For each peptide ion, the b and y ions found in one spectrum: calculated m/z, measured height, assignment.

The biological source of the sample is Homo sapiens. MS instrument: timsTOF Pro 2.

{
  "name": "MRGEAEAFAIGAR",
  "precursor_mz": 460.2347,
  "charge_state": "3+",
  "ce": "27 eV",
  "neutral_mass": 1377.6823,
  "mz": [303.178,345.170,416.262,453.246,474.213,487.299,545.250,634.367,674.293,705.404,745.330,892.398,963.435],
  "I": [25.1,13.9,22.8,9.8,17.2,100.0,44.7,43.2,48.8,35.5,33.1,16.6,14.2],
  "assignment": ["y3","b3","y4","y9++","b4","y5","b5","y6","b6","y7","b7","b8","b9"]
}

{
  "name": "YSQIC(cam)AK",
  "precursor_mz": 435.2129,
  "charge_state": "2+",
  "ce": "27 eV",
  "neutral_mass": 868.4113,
  "mz": [218.150,378.181,491.265,619.323,706.355],
  "I": [100.0,83.9,89.3,47.3,53.8],
  "assignment": ["y2","y3","y4","y5","y6"]
}

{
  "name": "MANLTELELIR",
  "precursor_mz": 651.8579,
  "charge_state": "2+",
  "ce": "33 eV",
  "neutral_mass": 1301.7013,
  "mz": [317.128,401.287,530.330,531.260,643.414,772.456,873.504,986.588,1015.513,1100.631,1171.668],
  "I": [100.0,16.9,69.5,79.6,86.4,61.0,81.3,81.3,20.3,69.5,39.0],
  "assignment": ["b3","y3","y4","b5","y5","y6","y7","y8","b9","y9","y10"]
}

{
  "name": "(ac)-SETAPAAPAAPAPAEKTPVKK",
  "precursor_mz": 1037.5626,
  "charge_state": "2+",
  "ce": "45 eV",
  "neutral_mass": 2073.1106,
  "mz": [360.140,431.177,471.329,528.230,572.377,599.267,670.304,700.472,767.357,900.551,997.604,1165.694,1404.821,1475.858,1643.948],
  "I": [50.0,68.1,52.8,59.7,70.8,65.3,100.0,59.7,37.5,13.9,61.1,62.5,75.0,15.3,13.9],
  "assignment": ["b3","b4","y4","b5","y5","b6","b7","y6","b8","y8","y9","y11","y14","y15","y17"]
}

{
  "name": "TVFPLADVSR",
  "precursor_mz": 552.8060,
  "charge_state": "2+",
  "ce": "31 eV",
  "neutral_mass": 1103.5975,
  "mz": [348.192,361.219,476.246,547.283,660.367,757.420,843.461,904.489],
  "I": [31.2,100.0,19.2,52.0,49.6,86.4,29.6,40.0],
  "assignment": ["b3","y3","y4","y5","y6","y7","b8","y8"]
}

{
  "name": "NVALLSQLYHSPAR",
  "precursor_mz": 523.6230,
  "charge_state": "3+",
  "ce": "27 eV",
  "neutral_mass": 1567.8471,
  "mz": [285.156,343.209,430.241,529.773,567.300,570.314,586.315,642.857,730.363,843.447,971.506,1058.538],
  "I": [36.8,33.8,32.3,14.7,76.5,66.2,100.0,36.8,41.2,14.7,69.1,55.9],
  "assignment": ["b3","y3","y4","y9++","y5","b10++","y10++","y11++","y6","y7","y8","y9"]
}

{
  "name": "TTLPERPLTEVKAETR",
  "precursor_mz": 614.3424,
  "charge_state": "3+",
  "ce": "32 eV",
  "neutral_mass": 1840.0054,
  "mz": [276.167,476.246,604.341,650.373,698.383,703.410,763.420,795.436,832.452],
  "I": [100.0,20.3,52.5,62.7,96.6,45.8,37.3,33.9,100.0],
  "assignment": ["y2","y4","y5","y11++","b6","y6","y13++","b7","y7"]
}

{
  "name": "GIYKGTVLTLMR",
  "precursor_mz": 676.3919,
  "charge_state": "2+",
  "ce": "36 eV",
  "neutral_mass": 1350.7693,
  "mz": [520.291,633.375,732.444,890.513,1018.608],
  "I": [23.8,57.1,52.4,23.8,100.0],
  "assignment": ["y4","y5","y6","y8","y9"]
}

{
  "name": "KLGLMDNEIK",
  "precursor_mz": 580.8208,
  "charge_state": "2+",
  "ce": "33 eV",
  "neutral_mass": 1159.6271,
  "mz": [389.239,503.282,618.309,658.359,749.350,772.402,862.434,901.445,919.455,1032.539],
  "I": [39.1,53.1,95.3,15.6,48.4,17.2,40.6,51.6,100.0,17.2],
  "assignment": ["y3","y4","y5","b6","y6","b7","y7","b8","y8","y9"]
}

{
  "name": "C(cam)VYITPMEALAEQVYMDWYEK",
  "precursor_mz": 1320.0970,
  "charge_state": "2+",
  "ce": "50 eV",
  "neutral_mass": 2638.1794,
  "mz": [536.254,637.301,865.395,1065.474,1133.497,1249.596,1261.556,1461.635],
  "I": [82.6,100.0,23.9,76.1,97.8,52.2,21.7,91.3],
  "assignment": ["b4","b5","b7","b9","y8","b11","y9","y11"]
}

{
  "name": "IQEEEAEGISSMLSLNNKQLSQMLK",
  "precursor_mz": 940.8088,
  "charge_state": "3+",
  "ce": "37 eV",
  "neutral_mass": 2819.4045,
  "mz": [242.150,371.193,500.235,602.329,606.328,629.278,658.871,700.315,758.929,829.357,886.379,911.482,968.024,996.534,999.463,1061.056,1096.574,1108.049,1161.096,1173.527,1203.651,1225.617,1281.115,1290.138,1304.568,1354.167,1403.767,1417.651],
  "I": [36.0,34.3,69.8,14.5,20.3,35.5,30.8,32.6,20.9,31.4,6.4,20.9,20.3,24.4,34.9,30.8,22.1,29.7,14.0,13.4,6.4,45.9,34.9,100.0,15.1,30.2,14.5,6.4],
  "assignment": ["b2","b3","b4","y10++","y5","b5","y11++","b6","y13++","b7","b8","y16++","y17++","y18++","b9","y19++","y20++","b20++","y21++","b11","y10","y22++","b23++","y23++","b12","y24++","y12","b13"]
}

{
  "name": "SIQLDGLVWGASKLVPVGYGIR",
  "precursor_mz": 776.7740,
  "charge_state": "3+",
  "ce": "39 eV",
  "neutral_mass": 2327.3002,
  "mz": [201.123,329.182,345.224,381.219,430.753,442.266,551.343,565.309,594.859,614.314,658.888,664.378,727.398,734.912,751.928,761.430,801.462,860.499,886.515,944.028,973.583,1000.570,1012.546,1064.599,1101.678,1140.605,1188.710,1227.637,1259.747,1316.769,1355.732,1468.816,1502.848,1601.916],
  "I": [98.1,65.4,21.2,33.6,35.6,11.5,40.4,10.6,9.6,33.6,34.6,23.1,10.6,39.4,24.0,100.0,10.6,21.2,31.7,9.6,53.9,52.9,26.0,26.0,10.6,33.6,11.5,10.6,22.1,9.6,50.0,21.2,24.0,38.5],
  "assignment": ["b2","b3","y3","y7++","y8++","b4","y10++","y5","y11++","b6","y13++","y6","b7","b14++","y14++","y7","y15++","y8","y17++","y18++","y9","y19++","b9","y20++","y10","b11","y11","b12","y12","y13","b13","b14","y14","y15"]
}

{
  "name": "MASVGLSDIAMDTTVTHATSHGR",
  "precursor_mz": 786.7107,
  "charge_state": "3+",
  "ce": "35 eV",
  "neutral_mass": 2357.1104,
  "mz": [203.085,290.117,383.191,389.185,433.715,456.231,557.279,559.291,584.297,628.316,641.810,707.331,742.849,761.350,765.375,799.391,856.905,866.423,900.421,901.427,956.963,965.491,985.473,1035.008,1066.539,1078.524,1114.042,1167.587,1282.613,1484.691],
  "I": [32.2,49.7,35.7,8.4,35.0,18.9,24.5,14.7,7.7,35.7,27.3,31.5,77.6,7.0,22.4,50.3,25.2,21.7,60.8,39.9,18.2,19.6,100.0,28.0,16.1,48.2,14.7,34.3,16.1,7.7],
  "assignment": ["b2","b3","y7++","b4","y8++","y4","y5","b6","y11++","y6","y12++","y13++","y14++","b8","y7","y15++","y16++","y8","y17++","b18++","y18++","y9","y19++","y20++","y10","y21++","y22++","y11","y12","y14"]
}